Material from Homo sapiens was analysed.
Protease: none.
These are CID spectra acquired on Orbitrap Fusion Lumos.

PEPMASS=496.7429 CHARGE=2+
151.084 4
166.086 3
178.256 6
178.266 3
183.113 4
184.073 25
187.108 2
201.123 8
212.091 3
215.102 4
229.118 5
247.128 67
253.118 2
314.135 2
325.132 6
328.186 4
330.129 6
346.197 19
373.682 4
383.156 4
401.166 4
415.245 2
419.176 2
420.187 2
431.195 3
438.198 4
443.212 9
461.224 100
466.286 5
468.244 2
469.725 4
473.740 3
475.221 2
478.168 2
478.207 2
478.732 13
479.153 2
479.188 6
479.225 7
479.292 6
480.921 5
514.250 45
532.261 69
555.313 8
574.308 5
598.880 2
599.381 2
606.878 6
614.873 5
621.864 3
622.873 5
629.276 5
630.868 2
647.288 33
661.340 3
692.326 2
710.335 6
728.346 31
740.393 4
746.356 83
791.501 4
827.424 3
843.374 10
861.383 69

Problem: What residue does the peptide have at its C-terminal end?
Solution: The residue is leucine or isoleucine (L/I).

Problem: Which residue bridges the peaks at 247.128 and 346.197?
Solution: That is a gap of 99.069, so it matches valine (V) (residue mass 99.068).

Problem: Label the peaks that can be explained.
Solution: 247.128 (y(2) +DL), 346.197 (y(3) +V), 461.224 (y(4) +D), 574.308 (y(5) +I), 661.340 (y(6) +S), 419.176 (b(4)), 532.261 (b(5) +I), 647.288 (b(6) +D), 746.356 (b(7) +V), 861.383 (b(8) +D), 229.118 (y(2)-18), 328.186 (y(3)-18), 443.212 (y(4)-18), 314.135 (b(3)-18), 401.166 (b(4)-18), 514.250 (b(5)-18), 629.276 (b(6)-18), 728.346 (b(7)-18), 843.374 (b(8)-18), 183.113 (internal SI-18), 187.108 (internal DV-28), 201.123 (internal SI), 215.102 (internal DV), 330.129 (internal DVD)

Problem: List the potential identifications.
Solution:
#1 ETTSIDVDL: 0.99

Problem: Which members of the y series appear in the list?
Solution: y2, y3, y4, y5 and y6.

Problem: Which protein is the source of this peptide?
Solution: Probable E3 ubiquitin-protein ligase HERC6 (HERC6, Q8IVU3), residues 429 to 437.